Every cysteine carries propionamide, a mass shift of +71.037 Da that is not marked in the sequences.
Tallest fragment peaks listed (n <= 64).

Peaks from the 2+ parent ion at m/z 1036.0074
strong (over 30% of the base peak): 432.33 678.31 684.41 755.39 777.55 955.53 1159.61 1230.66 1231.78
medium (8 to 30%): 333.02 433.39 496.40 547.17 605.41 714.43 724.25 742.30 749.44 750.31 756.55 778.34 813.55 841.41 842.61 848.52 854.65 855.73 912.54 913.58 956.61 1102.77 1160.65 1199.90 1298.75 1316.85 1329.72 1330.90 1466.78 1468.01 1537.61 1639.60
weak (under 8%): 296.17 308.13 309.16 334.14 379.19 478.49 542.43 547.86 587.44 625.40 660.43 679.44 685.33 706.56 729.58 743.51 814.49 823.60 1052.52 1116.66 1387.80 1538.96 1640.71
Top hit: ATDVM(+15.99)AHVAGFTVAHDVSAR
Certainty: 99%
Formula: C88H139N27O29S
Calculated mass: 2069.9953 Da
Bonds covered: 11 of 19
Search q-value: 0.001
Source protein: Oxaloacetate tautomerase Fahd2a, mitochondrial (Fahd2a, Q3TC72)
Protein positions: 175-194
Organism: Mus musculus
Precursor neutral mass: 2070.000 Da
Order taken from the database: A1-A6, V17-R20
Labelled peaks: 432.33 -> y4 | 433.39 -> y4 iso1 | 547.17 -> y5 | 587.44 -> b6-18 | 605.41 -> b6 | 684.41 -> y6 | 685.33 -> y6 iso1 | 714.43 -> a7 | 724.25 -> b7-18 | 742.30 -> b7 | 755.39 -> y7 | 756.55 -> y7 iso1 | 823.60 -> b8-18 | 841.41 -> b8 | 842.61 -> b8 iso1 | 854.65 -> y8 | 855.73 -> y8 iso1 | 912.54 -> b9 | 955.53 -> y9 | 956.61 -> y9 iso1 | 1102.77 -> y10 | 1116.66 -> b11 | 1159.61 -> y11 | 1160.65 -> y11 iso1 | 1230.66 -> y12 | 1231.78 -> y12 iso1 | 1329.72 -> y13 | 1330.90 -> y13 iso1 | 1387.80 -> b14 | 1466.78 -> y14

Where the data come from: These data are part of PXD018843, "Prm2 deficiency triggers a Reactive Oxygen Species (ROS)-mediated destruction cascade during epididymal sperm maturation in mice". Source species: Mus musculus. The sample was digested using trypsin. The mass spectrometer used was LTQ Orbitrap Elite, with CID as the fragmentation method. Fragment masses are of low resolution, good to about 0.5 m/z.